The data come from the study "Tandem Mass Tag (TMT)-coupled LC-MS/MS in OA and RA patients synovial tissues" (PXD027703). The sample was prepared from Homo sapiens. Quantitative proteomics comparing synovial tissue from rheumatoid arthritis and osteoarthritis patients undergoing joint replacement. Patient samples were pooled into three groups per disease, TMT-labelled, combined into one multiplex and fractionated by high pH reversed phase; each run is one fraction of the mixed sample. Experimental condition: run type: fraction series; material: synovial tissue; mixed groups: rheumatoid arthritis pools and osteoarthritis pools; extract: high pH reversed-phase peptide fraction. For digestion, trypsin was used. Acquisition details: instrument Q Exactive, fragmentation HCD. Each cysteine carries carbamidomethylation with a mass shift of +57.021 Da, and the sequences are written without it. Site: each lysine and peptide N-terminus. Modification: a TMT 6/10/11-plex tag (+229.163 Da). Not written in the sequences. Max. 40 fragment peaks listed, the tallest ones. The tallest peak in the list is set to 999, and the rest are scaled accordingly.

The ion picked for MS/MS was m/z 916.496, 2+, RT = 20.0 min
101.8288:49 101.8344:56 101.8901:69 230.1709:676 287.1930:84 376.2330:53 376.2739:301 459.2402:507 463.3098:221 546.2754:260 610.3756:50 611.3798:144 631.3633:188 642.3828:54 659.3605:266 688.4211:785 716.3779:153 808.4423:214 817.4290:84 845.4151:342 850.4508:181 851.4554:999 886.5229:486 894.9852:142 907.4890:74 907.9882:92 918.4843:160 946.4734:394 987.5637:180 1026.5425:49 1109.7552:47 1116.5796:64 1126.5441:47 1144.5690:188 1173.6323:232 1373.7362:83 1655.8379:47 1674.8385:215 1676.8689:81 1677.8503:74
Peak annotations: 376.27 -> y1, 463.31 -> y2, 688.42 -> y5, 886.52 -> y7, 987.56 -> y8, 1173.63 -> y10, 1373.74 -> y12, 287.19 -> b1, 459.24 -> b3, 546.28 -> b4, 659.36 -> b5, 716.38 -> b6, 845.42 -> b7, 946.47 -> b8, 1144.57 -> b10, 1126.54 -> b10-H2O, 631.36 -> a5, 817.43 -> a7, 1116.58 -> a10, 907.49 -> parent-H2O^2, 907.99 -> parent-NH3^2, 230.17 -> intact tag
Top candidate: GGDSIGETPTPGASK
Estimated probability: 99%
Next best: none
Chemical formula: C72[13C]8H132N18[15N]2O28
Theoretical neutral mass: 1830.9729 Da
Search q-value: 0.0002
Protein match: Splicing factor 3B subunit 1 (SF3B1, O75533)
Protein positions: 319-333
Organism: Homo sapiens
Observed mass: 1830.977 Da
Stretches of unproven order: G2-D3, P9-T10, P11-A13